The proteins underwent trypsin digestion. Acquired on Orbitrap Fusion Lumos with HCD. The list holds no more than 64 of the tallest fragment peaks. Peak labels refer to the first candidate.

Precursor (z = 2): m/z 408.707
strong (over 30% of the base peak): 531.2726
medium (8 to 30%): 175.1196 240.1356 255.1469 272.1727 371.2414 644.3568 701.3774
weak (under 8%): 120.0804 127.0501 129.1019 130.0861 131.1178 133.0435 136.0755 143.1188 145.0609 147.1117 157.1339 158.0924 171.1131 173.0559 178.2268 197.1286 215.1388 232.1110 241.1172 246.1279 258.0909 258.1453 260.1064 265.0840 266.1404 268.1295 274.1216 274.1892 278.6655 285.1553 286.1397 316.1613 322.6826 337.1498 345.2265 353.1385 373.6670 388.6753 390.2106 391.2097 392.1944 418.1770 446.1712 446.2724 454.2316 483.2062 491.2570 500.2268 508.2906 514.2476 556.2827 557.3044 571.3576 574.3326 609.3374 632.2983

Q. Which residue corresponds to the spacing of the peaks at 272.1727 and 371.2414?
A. Gap: 99.0687 | Match: valine (V) | Residue mass: 99.0684

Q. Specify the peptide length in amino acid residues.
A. A total of 7 residues.

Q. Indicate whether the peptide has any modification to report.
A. Yep: deamidation on N1 and carbamidomethylation on C4.

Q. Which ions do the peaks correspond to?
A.
175.1196 y1
272.1727 y2
371.2414 y3
531.2726 y4
266.1404 y4^2
644.3568 y5
322.6826 y5^2
701.3774 y6
173.0559 b2
286.1397 b3
446.1712 b4
158.0924 y1-NH3
255.1469 y2-NH3
514.2476 y4-NH3
268.1295 b3-H2O
145.0609 a2
258.1453 a3
418.1770 a4
143.1188 int. GL-CO
171.1131 int. GL
197.1286 int. VP
232.1110 int. C[+57.0215]V-CO
246.1279 int. LC[+57.0215]-CO
260.1064 int. C[+57.0215]V
274.1216 int. LC[+57.0215]
133.0435 immonium C(cam)

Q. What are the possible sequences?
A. N[+0.9840]GLC[+57.0215]VPR (prob. 99%)

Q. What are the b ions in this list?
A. b2, b3 and b4.

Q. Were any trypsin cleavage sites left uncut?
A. None were missed.